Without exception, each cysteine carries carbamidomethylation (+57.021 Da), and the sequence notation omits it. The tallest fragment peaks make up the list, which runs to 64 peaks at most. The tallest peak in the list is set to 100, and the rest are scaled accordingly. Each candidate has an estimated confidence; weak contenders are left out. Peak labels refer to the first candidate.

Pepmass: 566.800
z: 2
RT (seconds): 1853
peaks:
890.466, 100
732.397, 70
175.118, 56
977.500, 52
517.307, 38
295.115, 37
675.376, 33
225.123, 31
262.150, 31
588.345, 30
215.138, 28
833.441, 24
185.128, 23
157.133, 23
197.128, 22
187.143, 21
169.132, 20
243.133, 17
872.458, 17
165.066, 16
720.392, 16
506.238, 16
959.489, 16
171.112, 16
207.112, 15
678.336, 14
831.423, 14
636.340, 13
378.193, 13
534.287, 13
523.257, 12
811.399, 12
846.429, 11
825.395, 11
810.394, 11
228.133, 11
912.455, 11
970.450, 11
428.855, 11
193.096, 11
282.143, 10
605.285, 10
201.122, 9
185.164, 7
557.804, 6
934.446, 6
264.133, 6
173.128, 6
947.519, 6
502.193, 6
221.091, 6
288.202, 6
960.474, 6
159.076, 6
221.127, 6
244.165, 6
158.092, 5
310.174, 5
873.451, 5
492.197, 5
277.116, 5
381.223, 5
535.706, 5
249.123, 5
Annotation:
- 158.092: y1-NH3
- 159.076: internal GT
- 175.118: y1
- 215.138: a2
- 225.123: b2-H2O
- 243.133: b2
- 282.143: b3-H2O
- 288.202: y2
- 517.307: y5
- 588.345: y6
- 675.376: y7
- 732.397: y8
- 833.441: y9
- 872.458: y10-H2O
- 890.466: y10
- 959.489: y11-H2O
- 960.474: y11-NH3
- 977.500: y11
Sequence: [+42.0106]-LSGTGSAGATIR
Chance of being right: 99%
Modifications: acetylation on the N-terminus
Formula: C46H81N15O18
Bonds covered: 9 of 11
Protein: Phosphoglucomutase-1 (PGM1, P36871)
Position in protein: 504-515
Species: Homo sapiens
Observed mass: 1131.585 Da
Order not shown by the fragments: G8-T10

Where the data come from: The biological source of the sample is Homo sapiens. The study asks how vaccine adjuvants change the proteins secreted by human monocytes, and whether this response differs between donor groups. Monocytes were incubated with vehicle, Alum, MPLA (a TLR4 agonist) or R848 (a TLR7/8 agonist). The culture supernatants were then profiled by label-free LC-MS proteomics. Sample details: material: monocyte culture supernatant (secretome); method: SDS-PAGE in-gel digest, nanoLC-MS/MS Q Exactive HCD, label-free. Digest: trypsin. Fragment ions were generated by HCD.